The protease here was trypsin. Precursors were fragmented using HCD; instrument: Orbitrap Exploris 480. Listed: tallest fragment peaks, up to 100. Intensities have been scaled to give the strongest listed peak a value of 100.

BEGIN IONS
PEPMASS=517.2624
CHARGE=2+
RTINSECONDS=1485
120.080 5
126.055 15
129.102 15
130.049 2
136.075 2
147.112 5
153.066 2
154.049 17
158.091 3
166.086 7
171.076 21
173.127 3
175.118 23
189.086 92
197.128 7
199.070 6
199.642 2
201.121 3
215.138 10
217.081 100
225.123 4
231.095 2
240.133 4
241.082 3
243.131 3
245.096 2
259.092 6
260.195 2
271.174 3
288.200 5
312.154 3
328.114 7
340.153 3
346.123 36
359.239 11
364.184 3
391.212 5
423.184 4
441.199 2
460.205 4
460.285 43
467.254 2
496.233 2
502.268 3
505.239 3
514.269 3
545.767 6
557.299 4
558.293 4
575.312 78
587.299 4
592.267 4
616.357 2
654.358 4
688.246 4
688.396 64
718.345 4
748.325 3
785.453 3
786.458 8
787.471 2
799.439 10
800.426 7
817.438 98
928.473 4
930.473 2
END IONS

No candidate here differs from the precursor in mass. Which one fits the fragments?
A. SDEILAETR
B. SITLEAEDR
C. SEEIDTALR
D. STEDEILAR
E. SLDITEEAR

C = SEEIDTALR.

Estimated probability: 0.99
Fragment assignments: 175.118 (y1), 288.200 (y2), 359.239 (y3), 460.285 (y4), 575.312 (y5), 688.396 (y6), 817.438 (y7), 217.081 (b2), 346.123 (b3), 158.091 (y1-NH3), 271.174 (y2-NH3), 557.299 (y5-H2O), 928.473 (y8-H2O), 199.070 (b2-H2O), 328.114 (b3-H2O), 441.199 (b4-H2O), 189.086 (a2), 215.138 (internal EI-CO), 225.123 (internal EI-H2O), 231.095 (internal EE-CO), 241.082 (internal EE-H2O), 243.131 (internal EI), 259.092 (internal EE)